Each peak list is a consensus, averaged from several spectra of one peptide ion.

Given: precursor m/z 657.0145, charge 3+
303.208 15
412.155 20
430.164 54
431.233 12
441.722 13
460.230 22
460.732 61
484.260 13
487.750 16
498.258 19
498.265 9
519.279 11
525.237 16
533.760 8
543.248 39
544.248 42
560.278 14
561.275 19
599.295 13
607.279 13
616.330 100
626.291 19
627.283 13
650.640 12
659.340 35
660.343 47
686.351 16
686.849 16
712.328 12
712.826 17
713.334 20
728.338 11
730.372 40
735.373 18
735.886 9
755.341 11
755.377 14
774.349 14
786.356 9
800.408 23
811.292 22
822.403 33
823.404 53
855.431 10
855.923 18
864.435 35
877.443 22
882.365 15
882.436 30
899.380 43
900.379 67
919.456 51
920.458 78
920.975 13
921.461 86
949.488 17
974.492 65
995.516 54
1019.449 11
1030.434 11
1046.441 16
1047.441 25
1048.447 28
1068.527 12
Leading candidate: AGIQEVHFLPFNPTDKR (prob. 0.99)
Chemical formula: C90H137N25O25
Calculated monoisotopic mass: 1968.0217 Da
Backbone bonds with an ion: 14 of 16
Ions assigned:
303.208  y2
441.722  b8^2
487.750  y8^2
498.265  b9^2
519.279  y4
616.330  y5
686.351  y11^2
686.849  y11^2 M+1
730.372  y6
735.373  b7
735.886  y12^2
800.408  y13^2
855.431  y14-H2O^2
855.923  y14-NH3^2
864.435  y14^2
877.443  y7
882.436  b8
920.975  y15^2
949.488  y16^2
974.492  y8
995.516  b9

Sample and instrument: The material is from Zea mays. The method of fragmentation was CID.